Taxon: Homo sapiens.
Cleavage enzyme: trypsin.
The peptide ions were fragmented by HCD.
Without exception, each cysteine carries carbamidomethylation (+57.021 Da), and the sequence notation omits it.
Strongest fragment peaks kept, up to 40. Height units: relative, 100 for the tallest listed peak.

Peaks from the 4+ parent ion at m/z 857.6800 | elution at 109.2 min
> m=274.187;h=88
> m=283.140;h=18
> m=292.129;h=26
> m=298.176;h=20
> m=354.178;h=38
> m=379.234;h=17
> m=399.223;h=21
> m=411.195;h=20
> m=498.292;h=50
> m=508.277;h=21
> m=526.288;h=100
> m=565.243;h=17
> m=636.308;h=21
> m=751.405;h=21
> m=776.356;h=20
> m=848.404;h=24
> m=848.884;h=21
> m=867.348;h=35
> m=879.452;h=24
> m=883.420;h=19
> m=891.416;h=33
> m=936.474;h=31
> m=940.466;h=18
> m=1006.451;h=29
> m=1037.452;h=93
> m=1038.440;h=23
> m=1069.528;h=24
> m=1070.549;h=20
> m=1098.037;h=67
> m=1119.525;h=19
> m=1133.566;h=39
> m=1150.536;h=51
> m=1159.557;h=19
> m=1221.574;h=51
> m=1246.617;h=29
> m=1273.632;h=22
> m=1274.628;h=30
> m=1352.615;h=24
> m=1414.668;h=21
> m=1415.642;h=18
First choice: PLSVEPQQGPQAGGTTLTIHGTHLDTGSQEDVR as its M+1 isotope
Probability correct: 0.90
Next best: -
Modified residues: none
Formula: C144H232N44O53
Theoretical neutral mass: 3425.6811 Da
Matched intensity: 59%
Cleavages seen: 15 of 32
Protein: Plexin-B2 (PLXNB2, O15031)
Location: 897-929
Taxon: Homo sapiens
Residues whose order the peaks leave open: P1-S3, V4-E5, P6-Q7, P10-Q11, G14-L17, T18-I19, G21-H23, T26-D31, V32-R33
Identified fragments:
y2 274.19
internal QGP 283.14
b3 298.18
internal PQQ 354.18
b4-H2O 379.23
a5 498.29
b5-H2O 508.28
b5 526.29
internal PQQGPQ 636.31
b7 751.41
y14++ 776.36
b8 879.45
y16++ 883.42
y8 891.42
b9 936.47
y9 1006.45
y20++ 1069.53
y21++ 1098.04
y10 1119.53
y22++ 1133.57
y25++ 1274.63
y13 1414.67